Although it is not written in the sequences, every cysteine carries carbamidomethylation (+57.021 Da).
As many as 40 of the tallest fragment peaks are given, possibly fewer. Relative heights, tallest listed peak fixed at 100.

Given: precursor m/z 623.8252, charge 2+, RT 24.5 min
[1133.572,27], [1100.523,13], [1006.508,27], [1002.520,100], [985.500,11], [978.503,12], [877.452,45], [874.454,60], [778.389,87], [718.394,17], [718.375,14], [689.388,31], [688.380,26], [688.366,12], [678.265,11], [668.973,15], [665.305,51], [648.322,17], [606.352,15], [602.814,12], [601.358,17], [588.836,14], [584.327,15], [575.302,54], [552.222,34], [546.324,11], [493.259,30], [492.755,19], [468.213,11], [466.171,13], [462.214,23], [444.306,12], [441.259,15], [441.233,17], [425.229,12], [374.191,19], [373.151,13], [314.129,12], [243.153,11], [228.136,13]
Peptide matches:
#1 IMQWIIEGEK (99%)
Modifications: none; Molecular formula: C57H91N13O16S; Calculated monoisotopic mass: 1245.6427 Da; Source protein: Axin-1 (AXIN1, O15169); Protein positions: 632-641; Species: Homo sapiens; Observed mass: 1245.636 Da; Order taken from the database: E7-E9
Fragment matches: 1002.520: y8; 874.454: y7; 575.302: y5; 493.259: y8-NH3++; 1133.572: y9; 688.380: y6; 462.214: y4; 492.755: y8-H2O++; 1100.523: b9; 985.500: y8-NH3
Looks chimeric with: ELEVLLMCNK, charge 2, m/z 624.82; its peaks: 552.222: y4; 584.327: b5; 665.305: y5; 778.389: y6; 877.452: y7

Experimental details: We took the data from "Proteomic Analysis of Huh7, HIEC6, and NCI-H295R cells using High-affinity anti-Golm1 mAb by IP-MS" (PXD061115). Source organism: Homo sapiens. Sample details: strain: NCI-H295R; treatment: control IgG pull-down; extract: immunoprecipitation. Enzyme used for proteolysis: trypsin. For these measurements the instrument was Bruker Daltonics timsTOF series.